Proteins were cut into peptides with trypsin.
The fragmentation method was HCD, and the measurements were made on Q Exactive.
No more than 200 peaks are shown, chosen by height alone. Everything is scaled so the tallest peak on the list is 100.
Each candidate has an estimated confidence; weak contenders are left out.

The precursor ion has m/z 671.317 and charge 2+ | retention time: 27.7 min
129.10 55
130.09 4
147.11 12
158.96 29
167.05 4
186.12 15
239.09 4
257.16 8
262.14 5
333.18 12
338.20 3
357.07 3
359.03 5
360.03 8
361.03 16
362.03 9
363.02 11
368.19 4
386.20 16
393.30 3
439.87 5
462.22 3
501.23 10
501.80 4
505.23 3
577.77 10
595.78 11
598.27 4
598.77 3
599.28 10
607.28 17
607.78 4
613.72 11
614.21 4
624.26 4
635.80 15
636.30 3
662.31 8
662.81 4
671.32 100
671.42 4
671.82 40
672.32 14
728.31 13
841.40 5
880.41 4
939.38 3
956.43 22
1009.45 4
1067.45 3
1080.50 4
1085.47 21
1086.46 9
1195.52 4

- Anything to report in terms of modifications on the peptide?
  Yes, the peptide is modified: deamidation on Q7.

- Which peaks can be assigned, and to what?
  147.11 [y1], 262.14 [y2], 333.18 [y3], 462.22 [y4], 599.28 [y5], 728.31 [y6], 841.40 [y7], 956.43 [y8], 1085.47 [y9], 607.28 [y10 2+], 635.80 [y11 2+], 257.16 [b3], 386.20 [b4], 501.23 [b5], 880.41 [b8], 1009.45 [b9], 505.23 [b9 2+], 1080.50 [b10], 1195.52 [b11], 598.27 [b11 2+], 129.10 [y1-H2O], 130.09 [y1-NH3], 1067.45 [y9-H2O], 368.19 [b4-H2O], 662.31 [parent-H2O 2+], 671.32 [parent 2+], 186.12 [int(GK)], 598.77 [b11 2+ iso1], 607.78 [y10 2+ iso1], 636.30 [y11 2+ iso1], 662.81 [parent-H2O 2+ iso1], 671.82 [parent 2+ iso1], 672.32 [parent 2+ iso2]

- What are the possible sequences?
  AGKEDIQ(deam)HEADK (99%)

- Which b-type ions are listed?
  b3, b4, b5, b8, b9, b10 and b11.

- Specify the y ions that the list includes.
  y1, y2, y3, y4, y5, y6, y7, y8, y9, y10 and y11.

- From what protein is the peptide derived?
  DEK domain-containing chromatin-associated protein 3 (DEK3, Q9SUA1), residues 158 to 169; it is shared, with other genes numbering 2.

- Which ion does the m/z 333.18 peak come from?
  At m/z 333.18 the ion is y3, which denotes the last 3 residues (ADK), charge 1+.